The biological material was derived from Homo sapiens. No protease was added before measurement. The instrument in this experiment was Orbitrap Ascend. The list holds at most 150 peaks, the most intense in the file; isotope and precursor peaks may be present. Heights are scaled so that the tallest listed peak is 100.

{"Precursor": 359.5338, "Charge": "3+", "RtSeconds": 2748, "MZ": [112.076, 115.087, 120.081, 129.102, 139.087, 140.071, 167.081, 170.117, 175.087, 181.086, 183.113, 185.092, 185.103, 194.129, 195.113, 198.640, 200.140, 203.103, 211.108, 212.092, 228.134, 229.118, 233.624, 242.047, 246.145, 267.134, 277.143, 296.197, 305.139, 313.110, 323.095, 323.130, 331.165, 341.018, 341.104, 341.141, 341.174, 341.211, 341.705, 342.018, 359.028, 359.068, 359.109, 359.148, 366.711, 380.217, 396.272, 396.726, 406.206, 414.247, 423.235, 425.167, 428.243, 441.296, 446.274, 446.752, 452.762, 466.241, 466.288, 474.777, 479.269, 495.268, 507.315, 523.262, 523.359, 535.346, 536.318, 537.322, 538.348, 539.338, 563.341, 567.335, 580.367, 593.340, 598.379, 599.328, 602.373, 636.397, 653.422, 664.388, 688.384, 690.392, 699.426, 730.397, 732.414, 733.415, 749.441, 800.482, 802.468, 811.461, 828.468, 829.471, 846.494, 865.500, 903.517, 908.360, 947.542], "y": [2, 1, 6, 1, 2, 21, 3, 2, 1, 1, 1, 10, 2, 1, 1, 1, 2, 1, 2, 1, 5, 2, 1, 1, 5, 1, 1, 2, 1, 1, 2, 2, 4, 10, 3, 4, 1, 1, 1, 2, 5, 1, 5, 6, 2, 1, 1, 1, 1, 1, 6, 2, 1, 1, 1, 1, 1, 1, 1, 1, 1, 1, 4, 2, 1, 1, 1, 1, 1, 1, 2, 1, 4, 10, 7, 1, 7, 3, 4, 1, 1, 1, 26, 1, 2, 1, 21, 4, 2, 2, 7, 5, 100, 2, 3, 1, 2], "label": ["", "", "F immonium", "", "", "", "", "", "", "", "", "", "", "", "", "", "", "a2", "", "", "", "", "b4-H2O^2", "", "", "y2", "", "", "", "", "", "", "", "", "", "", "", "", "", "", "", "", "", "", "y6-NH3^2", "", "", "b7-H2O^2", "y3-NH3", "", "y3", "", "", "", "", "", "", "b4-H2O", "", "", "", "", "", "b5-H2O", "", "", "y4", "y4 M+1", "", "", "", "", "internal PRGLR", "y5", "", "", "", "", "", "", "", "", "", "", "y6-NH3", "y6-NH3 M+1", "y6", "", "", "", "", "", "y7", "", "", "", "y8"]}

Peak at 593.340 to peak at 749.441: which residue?
Peak-to-peak difference 156.101; matches arginine (R), residue mass 156.101.

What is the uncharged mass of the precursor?
1075.580 Da [(m/z − 1.00728) × 3].

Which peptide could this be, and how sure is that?
ETPRGLRTF (near certain, 99%)